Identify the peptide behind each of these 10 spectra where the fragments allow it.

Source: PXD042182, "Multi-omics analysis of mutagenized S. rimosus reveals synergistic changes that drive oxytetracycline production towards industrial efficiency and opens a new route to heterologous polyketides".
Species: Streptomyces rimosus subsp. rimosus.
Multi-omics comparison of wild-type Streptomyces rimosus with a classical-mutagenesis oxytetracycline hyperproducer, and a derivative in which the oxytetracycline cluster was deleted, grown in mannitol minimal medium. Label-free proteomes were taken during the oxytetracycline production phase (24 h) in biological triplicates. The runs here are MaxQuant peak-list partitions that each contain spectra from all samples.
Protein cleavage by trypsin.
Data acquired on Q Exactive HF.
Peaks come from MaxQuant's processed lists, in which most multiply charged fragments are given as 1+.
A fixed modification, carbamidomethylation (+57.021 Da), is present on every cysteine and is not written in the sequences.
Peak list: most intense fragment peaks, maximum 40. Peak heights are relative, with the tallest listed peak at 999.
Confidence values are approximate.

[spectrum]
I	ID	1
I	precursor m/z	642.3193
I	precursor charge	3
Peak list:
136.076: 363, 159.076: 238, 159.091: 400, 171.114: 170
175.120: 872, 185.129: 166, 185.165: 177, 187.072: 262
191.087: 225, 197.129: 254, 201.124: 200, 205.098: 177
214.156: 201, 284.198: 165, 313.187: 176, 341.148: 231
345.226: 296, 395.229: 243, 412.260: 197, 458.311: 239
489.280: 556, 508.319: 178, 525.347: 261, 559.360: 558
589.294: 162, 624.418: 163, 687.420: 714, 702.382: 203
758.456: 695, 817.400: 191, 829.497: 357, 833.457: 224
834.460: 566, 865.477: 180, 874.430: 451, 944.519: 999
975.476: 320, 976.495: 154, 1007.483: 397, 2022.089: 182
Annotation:
159.076,b2
175.120,y1
589.294,y5
702.382,y6
817.400,y7
874.430,y8
975.476,y9
Candidates, best first:
* GTTSMLASTVTGDLDDLAR isolated at M+1 (prob. 0.90)

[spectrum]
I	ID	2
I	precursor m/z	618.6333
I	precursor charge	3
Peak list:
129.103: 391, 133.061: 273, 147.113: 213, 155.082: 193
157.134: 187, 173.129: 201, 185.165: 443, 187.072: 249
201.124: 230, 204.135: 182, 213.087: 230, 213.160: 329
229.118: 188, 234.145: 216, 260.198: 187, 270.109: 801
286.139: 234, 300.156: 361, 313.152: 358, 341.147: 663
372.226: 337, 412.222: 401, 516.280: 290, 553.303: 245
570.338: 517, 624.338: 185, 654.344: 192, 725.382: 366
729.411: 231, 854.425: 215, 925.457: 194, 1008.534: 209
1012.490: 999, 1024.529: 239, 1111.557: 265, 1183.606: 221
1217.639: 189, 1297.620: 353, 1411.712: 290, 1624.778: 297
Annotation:
129.103,y1-H2O
147.113,y1
185.165,a2
213.160,b2
234.145,y2
372.226,y4-H2O
553.303,y5
624.338,y6
725.382,y7
854.425,y8
Candidates, best first:
* VIVTPDDGSDETAYGVSK isolated at M+1 (prob. 0.90)

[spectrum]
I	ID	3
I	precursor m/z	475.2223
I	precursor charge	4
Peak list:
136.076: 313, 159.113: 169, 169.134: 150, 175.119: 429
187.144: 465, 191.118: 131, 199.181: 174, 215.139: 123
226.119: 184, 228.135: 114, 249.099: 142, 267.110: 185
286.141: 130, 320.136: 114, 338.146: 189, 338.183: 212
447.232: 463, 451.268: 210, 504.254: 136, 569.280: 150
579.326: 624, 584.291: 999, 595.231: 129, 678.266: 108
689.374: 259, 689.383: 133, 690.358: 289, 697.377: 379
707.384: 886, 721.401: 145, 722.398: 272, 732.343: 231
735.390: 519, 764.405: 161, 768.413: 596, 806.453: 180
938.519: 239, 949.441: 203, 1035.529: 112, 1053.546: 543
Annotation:
175.119,y1
249.099,b2-H2O
267.110,b2
286.141,int. N[Deamidated]GI
320.136,b3-H2O
338.146,b3
447.232,y4
584.291,y5
595.231,b6-H2O
697.377,y6
768.413,y7
938.519,y9
949.441,p²⁺
1035.529,y10-H2O
1053.546,y10
Candidates, best first:
* EHAMGSTMN[Deamidated]GIALHGNTR (prob. 0.90)

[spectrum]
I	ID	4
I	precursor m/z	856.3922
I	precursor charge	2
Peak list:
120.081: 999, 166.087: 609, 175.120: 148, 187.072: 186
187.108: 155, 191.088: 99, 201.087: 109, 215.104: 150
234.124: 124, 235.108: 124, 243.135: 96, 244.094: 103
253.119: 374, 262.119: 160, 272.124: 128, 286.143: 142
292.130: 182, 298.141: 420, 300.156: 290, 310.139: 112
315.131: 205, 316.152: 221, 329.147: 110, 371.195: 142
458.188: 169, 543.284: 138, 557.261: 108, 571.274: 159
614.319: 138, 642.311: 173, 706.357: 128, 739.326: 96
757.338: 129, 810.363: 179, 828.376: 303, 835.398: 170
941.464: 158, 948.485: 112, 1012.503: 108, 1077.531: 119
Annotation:
120.081,imm. F
166.087,y1
187.072,int. GE
201.087,int. AE
234.124,int. NF-CO
235.108,y2-H2O
243.135,int. EL
244.094,int. EN
253.119,y2
262.119,int. NF
272.124,b3
286.143,int. VGE
292.130,y3-H2O
300.156,int. GEL
310.139,y3
315.131,int. AEN
329.147,b4
371.195,int. GELA
458.188,b5
571.274,b6
614.319,a7
642.311,b7
739.326,b8-H2O
757.338,b8
810.363,b9-H2O
828.376,b9
941.464,b10
1012.503,b11
Candidates, best first:
* DGVGELADAIAENFGSF (prob. 0.99)

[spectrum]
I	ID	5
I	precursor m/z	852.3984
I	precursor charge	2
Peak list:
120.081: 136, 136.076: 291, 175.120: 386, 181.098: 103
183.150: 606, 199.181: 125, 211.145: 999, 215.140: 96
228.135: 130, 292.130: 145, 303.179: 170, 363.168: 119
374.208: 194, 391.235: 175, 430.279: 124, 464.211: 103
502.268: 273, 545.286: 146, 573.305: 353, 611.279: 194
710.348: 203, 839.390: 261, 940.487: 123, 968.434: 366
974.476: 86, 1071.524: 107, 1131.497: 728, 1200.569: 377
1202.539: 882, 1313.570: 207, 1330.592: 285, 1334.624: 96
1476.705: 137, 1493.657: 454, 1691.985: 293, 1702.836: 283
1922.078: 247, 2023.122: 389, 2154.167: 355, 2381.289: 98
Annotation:
120.081,imm. F
136.076,imm. Y
175.120,y1
183.150,a2
211.145,b2
292.130,int. YQ
363.168,int. AYQ
374.208,b3
464.211,y4
502.268,b4
573.305,b5
611.279,y5
710.348,y6
839.390,y7
968.434,y8
1131.497,y9
1202.539,y10
1313.570,y11-NH3
1330.592,y11
1493.657,y12
Candidates, best first:
* [Delta:H(2)C(2)]-LAYQAYEEVFSSDR (prob. 0.85)

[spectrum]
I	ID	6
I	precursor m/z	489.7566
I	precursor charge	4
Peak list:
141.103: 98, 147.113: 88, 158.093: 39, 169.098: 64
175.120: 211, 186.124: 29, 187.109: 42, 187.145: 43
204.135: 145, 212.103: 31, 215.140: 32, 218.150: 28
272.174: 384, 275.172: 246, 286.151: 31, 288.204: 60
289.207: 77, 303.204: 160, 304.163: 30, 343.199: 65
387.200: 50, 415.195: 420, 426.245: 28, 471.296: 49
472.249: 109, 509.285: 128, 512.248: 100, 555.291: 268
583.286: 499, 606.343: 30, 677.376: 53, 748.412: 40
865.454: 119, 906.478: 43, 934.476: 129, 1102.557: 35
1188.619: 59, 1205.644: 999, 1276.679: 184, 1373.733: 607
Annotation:
141.103,int. PA-CO
158.093,y1-NH3
169.098,int. PA
175.120,y1
272.174,y2
286.151,b2
387.200,a3
415.195,b3
472.249,y4
509.285,int. PAPSR
512.248,b4
555.291,a5
583.286,b5
865.454,y8
1188.619,b11
1205.644,y11
1276.679,y12
1373.733,y13
Candidates, best first:
* REEPAPAPSRPAPQAEPR (prob. 0.99)

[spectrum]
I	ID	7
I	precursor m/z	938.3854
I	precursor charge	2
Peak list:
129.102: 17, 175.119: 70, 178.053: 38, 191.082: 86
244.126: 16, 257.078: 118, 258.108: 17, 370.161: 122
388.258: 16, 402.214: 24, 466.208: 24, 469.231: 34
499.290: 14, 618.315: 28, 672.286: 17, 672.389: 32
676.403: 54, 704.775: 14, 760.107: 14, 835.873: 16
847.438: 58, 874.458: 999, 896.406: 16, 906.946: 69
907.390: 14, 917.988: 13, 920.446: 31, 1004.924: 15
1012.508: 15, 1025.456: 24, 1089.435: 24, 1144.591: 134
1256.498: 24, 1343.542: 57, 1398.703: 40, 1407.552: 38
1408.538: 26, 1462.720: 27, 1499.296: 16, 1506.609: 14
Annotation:
175.119,y1
257.078,b2
370.161,b3
466.208,y4
469.231,b4
1089.435,y10
1343.542,y13-CH4SO
1407.552,y13
1506.609,y14
Candidates, best first:
* [Delta:H(2)C(2)]-DDLVSCAEGNHADSGM[Oxidation]R (prob. 0.40)

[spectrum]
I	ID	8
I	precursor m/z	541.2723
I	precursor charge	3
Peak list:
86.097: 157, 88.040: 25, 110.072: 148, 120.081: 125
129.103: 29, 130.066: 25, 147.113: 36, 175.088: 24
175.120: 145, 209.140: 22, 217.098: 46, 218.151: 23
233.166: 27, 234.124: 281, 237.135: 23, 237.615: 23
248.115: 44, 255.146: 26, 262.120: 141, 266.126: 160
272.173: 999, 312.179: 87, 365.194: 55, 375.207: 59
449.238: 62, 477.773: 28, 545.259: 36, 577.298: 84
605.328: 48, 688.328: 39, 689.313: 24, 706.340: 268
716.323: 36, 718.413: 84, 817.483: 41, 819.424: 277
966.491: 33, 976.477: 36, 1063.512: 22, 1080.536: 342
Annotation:
86.097,imm. L/I
110.072,imm. H
175.120,y1
237.615,b5²⁺
248.115,b3-H2O
266.126,b3
545.259,b6
Candidates, best first:
* HAGAHAVLYTGGSHSR isolated at M+1 (prob. 0.25)

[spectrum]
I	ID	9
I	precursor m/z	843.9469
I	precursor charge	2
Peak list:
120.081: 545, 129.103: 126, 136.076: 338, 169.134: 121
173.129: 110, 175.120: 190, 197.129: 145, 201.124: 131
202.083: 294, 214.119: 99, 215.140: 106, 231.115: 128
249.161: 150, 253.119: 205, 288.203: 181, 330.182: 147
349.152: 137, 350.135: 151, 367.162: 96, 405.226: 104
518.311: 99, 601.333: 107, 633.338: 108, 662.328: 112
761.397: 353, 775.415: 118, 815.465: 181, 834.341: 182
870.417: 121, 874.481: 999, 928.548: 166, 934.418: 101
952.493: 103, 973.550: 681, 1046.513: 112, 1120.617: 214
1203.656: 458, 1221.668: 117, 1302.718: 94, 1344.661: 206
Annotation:
120.081,imm. F
169.134,a2
173.129,int. TV-CO
197.129,b2
201.124,int. TV
202.083,int. NS
214.119,int. VN
253.119,y2
349.152,y3-H2O
350.135,y3-NH3
367.162,y3
405.226,b4
518.311,b5
633.338,b6
662.328,int. PAHIDQ
761.397,b7
874.481,b8
973.550,b9
1120.617,b10
1203.656,b11-H2O
1221.668,b11
1302.718,b12-H2O
Candidates, best first:
* VPAHIDQIVFTVNSF (prob. 0.99)

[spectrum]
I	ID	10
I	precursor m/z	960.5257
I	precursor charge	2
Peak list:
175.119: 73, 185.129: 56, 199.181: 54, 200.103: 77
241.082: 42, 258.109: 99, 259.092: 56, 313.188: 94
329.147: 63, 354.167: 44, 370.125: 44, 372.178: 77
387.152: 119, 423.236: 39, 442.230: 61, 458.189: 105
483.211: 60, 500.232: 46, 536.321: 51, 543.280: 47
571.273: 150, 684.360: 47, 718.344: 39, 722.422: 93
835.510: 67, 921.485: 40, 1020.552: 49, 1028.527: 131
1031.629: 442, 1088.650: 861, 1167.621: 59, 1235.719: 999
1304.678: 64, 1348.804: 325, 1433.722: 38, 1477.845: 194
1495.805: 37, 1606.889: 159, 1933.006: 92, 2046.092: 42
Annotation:
175.119,y1
185.129,b2
200.103,int. AQ
241.082,int. EE-H2O
258.109,int. QE
259.092,int. EE
313.188,b3
329.147,int. AQE
354.167,int. EEI-H2O
372.178,int. EEI
387.152,int. QEE
423.236,y3
442.230,b4
458.189,int. AQEE
536.321,y4
543.280,a5
571.273,b5
684.360,b6
722.422,y6
835.510,y7
1031.629,y9
1088.650,y10
1235.719,y11
1348.804,y12
1477.845,y13
1606.889,y14
Candidates, best first:
* IAQEEIFGPVLSVLTFR isolated at M+1 (prob. 0.90)